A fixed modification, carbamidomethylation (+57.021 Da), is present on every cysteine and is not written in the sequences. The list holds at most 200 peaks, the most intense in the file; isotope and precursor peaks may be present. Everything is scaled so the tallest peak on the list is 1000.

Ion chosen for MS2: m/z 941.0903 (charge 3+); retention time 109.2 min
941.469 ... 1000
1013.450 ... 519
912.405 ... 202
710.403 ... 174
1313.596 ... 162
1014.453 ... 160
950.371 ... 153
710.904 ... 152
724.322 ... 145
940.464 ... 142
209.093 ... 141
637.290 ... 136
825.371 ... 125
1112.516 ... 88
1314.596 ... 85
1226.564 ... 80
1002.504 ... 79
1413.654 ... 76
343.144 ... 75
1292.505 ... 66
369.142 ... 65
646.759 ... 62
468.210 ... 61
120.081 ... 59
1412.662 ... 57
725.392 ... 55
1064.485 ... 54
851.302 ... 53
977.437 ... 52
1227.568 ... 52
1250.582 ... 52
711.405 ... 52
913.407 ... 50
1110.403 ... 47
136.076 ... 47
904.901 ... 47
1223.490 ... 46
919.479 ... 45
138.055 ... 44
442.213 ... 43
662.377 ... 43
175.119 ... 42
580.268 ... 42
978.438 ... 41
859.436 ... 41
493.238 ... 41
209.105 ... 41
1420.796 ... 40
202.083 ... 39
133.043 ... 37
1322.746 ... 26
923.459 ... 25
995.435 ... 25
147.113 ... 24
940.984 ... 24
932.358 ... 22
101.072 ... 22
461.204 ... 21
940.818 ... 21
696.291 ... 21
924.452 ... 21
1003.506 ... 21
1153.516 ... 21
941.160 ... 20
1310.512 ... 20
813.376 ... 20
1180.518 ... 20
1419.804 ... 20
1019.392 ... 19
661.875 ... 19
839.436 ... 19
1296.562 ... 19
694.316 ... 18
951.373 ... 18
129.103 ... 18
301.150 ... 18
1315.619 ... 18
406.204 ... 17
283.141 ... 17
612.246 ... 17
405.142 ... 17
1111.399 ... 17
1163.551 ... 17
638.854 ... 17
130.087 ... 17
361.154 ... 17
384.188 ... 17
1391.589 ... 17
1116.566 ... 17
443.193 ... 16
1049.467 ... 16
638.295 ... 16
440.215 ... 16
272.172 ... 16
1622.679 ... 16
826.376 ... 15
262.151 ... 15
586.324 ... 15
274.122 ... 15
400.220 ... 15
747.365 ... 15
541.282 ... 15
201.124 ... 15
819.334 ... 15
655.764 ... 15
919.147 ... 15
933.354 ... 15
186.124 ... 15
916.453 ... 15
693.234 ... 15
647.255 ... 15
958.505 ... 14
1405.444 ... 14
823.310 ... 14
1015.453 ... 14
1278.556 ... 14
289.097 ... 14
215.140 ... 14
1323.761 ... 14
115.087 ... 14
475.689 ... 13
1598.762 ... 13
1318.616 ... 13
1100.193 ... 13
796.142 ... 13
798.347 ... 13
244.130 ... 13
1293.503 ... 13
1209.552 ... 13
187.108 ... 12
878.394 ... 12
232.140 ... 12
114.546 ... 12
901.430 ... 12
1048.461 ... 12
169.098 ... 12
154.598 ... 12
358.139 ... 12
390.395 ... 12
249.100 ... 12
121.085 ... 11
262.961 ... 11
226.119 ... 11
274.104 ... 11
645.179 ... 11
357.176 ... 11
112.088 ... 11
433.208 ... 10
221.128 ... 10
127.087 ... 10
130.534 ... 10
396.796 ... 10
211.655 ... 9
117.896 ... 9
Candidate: MSGECQSAVCISVVSNVTSTSGSSGSSR
Assignment confidence: firm, 99%
Mods: only the fixed ones
Theoretical neutral mass: 2820.2324 Da
Protein match: Keratin, type II cytoskeletal 2 oral (KRT76, Q01546)
Species: Homo sapiens
Order not shown by the fragments: M1-E4, C5-Q6, S7-A8, G25-S26
Annotated peaks: Imm-Q at 101.072 | Imm-R-NH3 at 112.088 | Imm-C(cam) at 133.043 | internal SV-H2O at 169.098 | y1 at 175.119 | internal SV at 187.108 | internal IS at 201.124 | internal SN at 202.083 | y2 at 262.151 | internal SGE at 274.104 | internal CI at 274.122 | internal VSN-H2O at 283.141 | internal CQ at 289.097 | internal VSN at 301.150 | internal CIS-H2O at 343.144 | internal CIS at 361.154 | internal VVSN at 400.220 | b4 at 405.142 | y4 at 406.204 | y5 at 493.238 | y6 at 580.268 | y7 at 637.290 | y7 M+1 at 638.295 | b6 at 693.234 | y8 at 724.322 | y16-H2O^2+ at 747.365 | a8 at 823.310 | y9 at 825.371 | y9 M+1 at 826.376 | b8 at 851.302 | y10 at 912.405 | y10 M+1 at 913.407 | b9-H2O at 932.358 | b9-H2O M+1 at 933.354 | b9 at 950.371 | b9 M+1 at 951.373 | y11-H2O at 995.435 | y11 at 1013.450 | y11 M+1 at 1014.453 | y11 M+2 at 1015.453 | b10 at 1110.403 | b10 M+1 at 1111.399 | y12 at 1112.516 | b11 at 1223.490 | y13 at 1226.564 | y13 M+1 at 1227.568 | b12-H2O at 1292.505 | b12-H2O M+1 at 1293.503 | y14-NH3 at 1296.562 | b12 at 1310.512 | y14 at 1313.596 | y14 M+1 at 1314.596 | y15 at 1412.662 | y15 M+1 at 1413.654 | y17 at 1598.762

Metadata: The sample under study is from Homo sapiens. Sample details: material: stimulated saliva; extract: LysC and trypsin digest; method: nano-LC C18 reversed phase, Q Exactive HF, top12 DDA HCD. Protein cleavage by trypsin. The data were collected using HCD fragmentation.